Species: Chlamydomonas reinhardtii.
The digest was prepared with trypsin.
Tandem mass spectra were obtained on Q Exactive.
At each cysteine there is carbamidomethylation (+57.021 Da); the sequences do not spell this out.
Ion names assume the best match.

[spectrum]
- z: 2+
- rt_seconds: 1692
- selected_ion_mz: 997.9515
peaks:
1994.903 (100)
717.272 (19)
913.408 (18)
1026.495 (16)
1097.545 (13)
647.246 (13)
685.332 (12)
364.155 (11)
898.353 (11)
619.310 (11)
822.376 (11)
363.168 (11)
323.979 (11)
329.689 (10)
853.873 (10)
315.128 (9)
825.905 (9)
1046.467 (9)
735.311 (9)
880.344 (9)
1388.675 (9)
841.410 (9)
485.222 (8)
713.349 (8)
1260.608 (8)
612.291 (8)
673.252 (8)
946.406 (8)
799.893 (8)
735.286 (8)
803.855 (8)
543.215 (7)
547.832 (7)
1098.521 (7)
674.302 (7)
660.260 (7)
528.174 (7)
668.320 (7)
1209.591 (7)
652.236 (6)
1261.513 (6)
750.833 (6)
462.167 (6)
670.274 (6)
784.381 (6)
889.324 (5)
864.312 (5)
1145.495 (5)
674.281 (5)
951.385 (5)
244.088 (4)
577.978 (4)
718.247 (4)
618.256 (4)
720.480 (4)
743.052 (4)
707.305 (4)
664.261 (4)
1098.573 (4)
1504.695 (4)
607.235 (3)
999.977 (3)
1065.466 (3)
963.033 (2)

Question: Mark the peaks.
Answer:
| m/z | ion |
|---|---|
| 612.291 | y5 |
| 713.349 | y6 |
| 784.381 | y7 |
| 913.408 | y8 |
| 1026.495 | y9 |
| 1097.545 | y10 |
| 1260.608 | y11 |
| 1388.675 | y13 |
| 244.088 | b2 |
| 607.235 | b5 |
| 664.261 | b6 |
| 735.286 | b7 |
| 898.353 | b8 |
| 717.272 | b7-H2O |
| 880.344 | b8-H2O |
| 951.385 | b9-H2O |
| 1065.466 | b10-NH3 |
| 363.168 | NTF internal |
| 462.167 | EATC internal |

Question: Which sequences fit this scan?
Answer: ENTFDGAYAIEATCHAPK
Chance of being right: 0.99
Lower-ranked matches: none close